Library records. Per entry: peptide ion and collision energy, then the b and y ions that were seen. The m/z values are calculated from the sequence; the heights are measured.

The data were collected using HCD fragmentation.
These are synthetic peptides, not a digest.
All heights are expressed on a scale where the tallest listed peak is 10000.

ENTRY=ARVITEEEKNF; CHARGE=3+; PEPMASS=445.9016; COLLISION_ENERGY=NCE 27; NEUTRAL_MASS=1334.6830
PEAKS
440.30  10000 [b4]
166.09  7192 [y1]
670.39  5127 [b6]
666.31  4619 [y5]
541.35  4434 [b5]
537.27  4309 [y4]
585.81  3271 [b10++]
327.21  3120 [b3]
795.35  2164 [y6]
408.22  2095 [y3]
271.18  2001 [b5++]
928.47  1171 [b8]
280.13  1095 [y2]
228.15  1018 [b2]
799.43  980 [b7]
1056.57  807 [b9]

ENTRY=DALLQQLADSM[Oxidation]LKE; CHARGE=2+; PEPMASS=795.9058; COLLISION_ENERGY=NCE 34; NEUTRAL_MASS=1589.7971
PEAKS
300.16  10000 [b3]
187.07  3718 [b2]
809.37  2615 [y7]
413.24  2050 [b4]
276.16  1941 [y2]
922.46  1752 [y8]
623.31  1661 [y5]
738.33  1488 [y6]
1050.51  1309 [y9]
1178.57  1038 [y10]
389.24  712 [y3]
669.36  690 [b6]
541.30  626 [b5]
536.27  554 [y4]
1291.66  483 [y11]
782.44  454 [b7]
968.50  216 [b9]
589.79  196 [y10++]
148.06  161 [y1]
646.33  121 [y11++]
853.48  93 [b8]
525.76  59 [y9++]
702.87  51 [y12++]

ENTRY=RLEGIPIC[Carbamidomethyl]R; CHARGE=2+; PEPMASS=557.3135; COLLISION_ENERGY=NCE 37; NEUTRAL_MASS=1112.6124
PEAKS
569.34  10000 [b5]
175.12  7026 [y1]
545.29  4980 [y4]
715.39  4629 [y6]
957.52  4529 [y8]
844.43  3921 [y7]
779.48  3540 [b7]
399.24  2163 [b3]
456.26  1970 [b4]
939.51  1161 [b8]
335.15  940 [y2]
270.19  567 [b2]
658.37  547 [y5]
333.70  541 [b6++]
666.39  396 [b6]
448.23  313 [y3]
273.15  200 [y4++]
285.17  120 [b5++]

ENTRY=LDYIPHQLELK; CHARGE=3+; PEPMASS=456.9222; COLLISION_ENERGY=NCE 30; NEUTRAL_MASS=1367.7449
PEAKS
864.49  10000 [y7]
432.75  9326 [y7++]
384.22  2156 [y6++]
260.20  1738 [y2]
630.38  1625 [y5]
229.12  1433 [b2]
767.44  1296 [y6]
147.11  1111 [y1]
628.34  698 [y10++]
392.18  694 [b3]
489.29  614 [y8++]
502.32  582 [y4]
977.58  295 [y8]
570.82  235 [y9++]
1109.56  96 [b9]
867.44  88 [b7]

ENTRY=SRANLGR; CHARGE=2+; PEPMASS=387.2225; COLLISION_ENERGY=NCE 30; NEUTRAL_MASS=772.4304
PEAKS
530.30  10000 [y5]
175.12  5894 [y1]
599.33  3794 [b6]
459.27  2891 [y4]
429.22  2654 [b4]
542.30  1902 [b5]
215.11  1553 [b4++]
232.14  1388 [y2]
345.22  1368 [y3]
244.14  995 [b2]
343.71  607 [y6++]
315.18  205 [b3]

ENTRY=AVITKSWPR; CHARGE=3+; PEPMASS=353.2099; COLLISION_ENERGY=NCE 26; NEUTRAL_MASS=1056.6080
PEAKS
444.26  10000 [y7++]
545.28  8374 [y4]
387.72  6772 [y6++]
673.38  5127 [y5]
774.43  4041 [y6]
337.19  3499 [y5++]
171.11  2218 [b2]
458.25  1438 [y3]
493.79  1355 [y8++]
272.17  1082 [y2]
175.12  378 [y1]
284.20  67 [b3]

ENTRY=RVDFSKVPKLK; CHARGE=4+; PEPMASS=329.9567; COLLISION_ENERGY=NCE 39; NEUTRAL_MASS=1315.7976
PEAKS
371.20  10000 [b3]
147.11  4963 [y1]
256.18  4229 [b2]
260.20  3706 [y2]
485.34  3408 [y4]
584.41  1166 [y5]
388.29  938 [y3]
605.30  827 [b5]
733.40  809 [b6]
518.27  688 [b4]

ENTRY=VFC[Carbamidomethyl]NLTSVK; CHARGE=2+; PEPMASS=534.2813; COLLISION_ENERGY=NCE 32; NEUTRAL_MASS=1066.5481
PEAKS
821.42  10000 [y7]
661.39  3542 [y6]
968.49  2959 [y8]
434.26  2389 [y4]
247.14  2086 [b2]
333.21  1842 [y3]
484.75  1606 [y8++]
147.11  1440 [y1]
547.34  1263 [y5]
411.21  798 [y7++]
246.18  580 [y2]
407.17  395 [b3]
634.30  103 [b5]
521.22  84 [b4]

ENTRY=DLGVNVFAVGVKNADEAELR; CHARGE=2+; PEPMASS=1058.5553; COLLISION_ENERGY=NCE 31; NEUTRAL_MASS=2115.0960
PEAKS
1201.62  10000 [y11]
1518.79  5381 [y14]
1371.72  4934 [y13]
1300.69  4419 [y12]
286.14  4260 [b3]
1045.53  3762 [y9]
617.33  3723 [y5]
598.32  3081 [b6]
917.43  2739 [y8]
288.20  2389 [y2]
499.25  2357 [b5]
866.45  1909 [y16++]
385.21  1881 [b4]
759.90  1597 [y14++]
229.12  1500 [b2]
1731.90  1484 [y16]
1144.60  1417 [y10]
488.28  1407 [y4]
175.12  1323 [y1]
816.43  1115 [b8]
944.50  1069 [y18++]
745.39  1016 [b7]
803.39  919 [y7]
809.43  839 [y15++]
1617.86  811 [y15]
1001.04  750 [y19++]
732.35  733 [y6]
686.36  633 [y13++]
650.85  548 [y12++]
915.49  470 [b9]
601.31  418 [y11++]
417.25  374 [y3]
972.51  371 [b10]
1499.79  358 [b15]
915.99  351 [y17++]
1071.58  175 [b11]
1384.76  159 [b14]
1313.72  94 [b13]